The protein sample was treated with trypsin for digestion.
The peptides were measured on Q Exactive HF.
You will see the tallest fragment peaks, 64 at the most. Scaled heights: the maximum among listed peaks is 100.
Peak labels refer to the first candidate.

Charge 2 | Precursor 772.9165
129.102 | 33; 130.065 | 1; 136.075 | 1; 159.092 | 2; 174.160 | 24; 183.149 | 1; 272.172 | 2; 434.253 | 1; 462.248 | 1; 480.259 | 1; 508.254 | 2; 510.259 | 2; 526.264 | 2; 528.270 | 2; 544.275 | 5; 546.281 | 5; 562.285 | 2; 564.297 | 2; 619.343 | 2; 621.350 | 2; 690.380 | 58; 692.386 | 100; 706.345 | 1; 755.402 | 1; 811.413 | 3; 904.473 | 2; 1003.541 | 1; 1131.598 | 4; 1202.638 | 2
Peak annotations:
904.473 y9
1003.541 y10
1131.598 y12
1202.638 y13
755.402 b9
129.102 y1-H2O
Likeliest peptide: AGTLAGAVNLLTDGSGK
Certainty: 90%
Chemical formula: C65H113N19O24; Theoretical neutral mass: 1543.8206 Da; Explained intensity: 16%; Backbone bonds with an ion: 5 of 16; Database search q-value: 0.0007; Protein: YhgE/Pip family protein (JH395_03215, A0AAX1KB17); Location: 382-398; Stretches of unproven order: A1-L4, G6-A7, L10-K17